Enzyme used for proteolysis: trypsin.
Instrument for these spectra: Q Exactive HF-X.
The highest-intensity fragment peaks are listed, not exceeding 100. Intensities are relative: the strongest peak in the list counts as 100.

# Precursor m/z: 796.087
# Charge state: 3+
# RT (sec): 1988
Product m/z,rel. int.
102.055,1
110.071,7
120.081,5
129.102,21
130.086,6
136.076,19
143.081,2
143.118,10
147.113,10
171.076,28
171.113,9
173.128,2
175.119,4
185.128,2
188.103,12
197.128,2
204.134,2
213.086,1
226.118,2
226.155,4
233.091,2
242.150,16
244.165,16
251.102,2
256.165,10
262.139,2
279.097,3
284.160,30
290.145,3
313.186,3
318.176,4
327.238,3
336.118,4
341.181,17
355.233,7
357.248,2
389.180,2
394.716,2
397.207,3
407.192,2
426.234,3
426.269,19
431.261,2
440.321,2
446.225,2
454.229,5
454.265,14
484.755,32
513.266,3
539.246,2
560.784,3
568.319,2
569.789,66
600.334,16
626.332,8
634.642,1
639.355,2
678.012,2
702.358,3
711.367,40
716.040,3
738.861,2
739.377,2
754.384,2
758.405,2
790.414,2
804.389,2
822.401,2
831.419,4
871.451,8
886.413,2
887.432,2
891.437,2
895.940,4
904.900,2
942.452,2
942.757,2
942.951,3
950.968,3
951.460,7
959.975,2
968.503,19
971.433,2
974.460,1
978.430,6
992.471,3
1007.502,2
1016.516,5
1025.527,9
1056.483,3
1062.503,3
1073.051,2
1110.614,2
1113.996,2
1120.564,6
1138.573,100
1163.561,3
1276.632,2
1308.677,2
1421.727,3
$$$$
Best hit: GLALLQEGKAEITGNHDAHLNGK
Confidence in the match: confident, 99%
Modifications: none
Chemical formula: C102H168N32O34
Calculated mass: 2385.2401 Da
Intensity explained: 21%
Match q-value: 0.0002
Precursor neutral mass: 2385.239 Da
Ion assignments: Imm-E 102.06, Imm-H 110.07, y1-H2O 129.10, y1-NH3 130.09, a2 143.12, y1 147.11, b2 171.11, y2 204.13, b3 242.15, y3 318.18, a4 327.24, b4 355.23, y4 431.26, y8 2+ 446.23, y5 568.32, y6 639.36, y14 2+ 738.86, y7 754.38, precursor-NH3 3+ 790.41, y16 2+ 831.42, y17-NH3 2+ 887.43, y8 891.44, y17 2+ 895.94, y18-H2O 2+ 950.97, y18-NH3 2+ 951.46, y18 2+ 959.98, y19-H2O 2+ 1007.50, y19 2+ 1016.52, y10 1062.50, y20 2+ 1073.05, b11 1110.61, b22 2+ 1120.56, y11 1163.56, y12 1276.63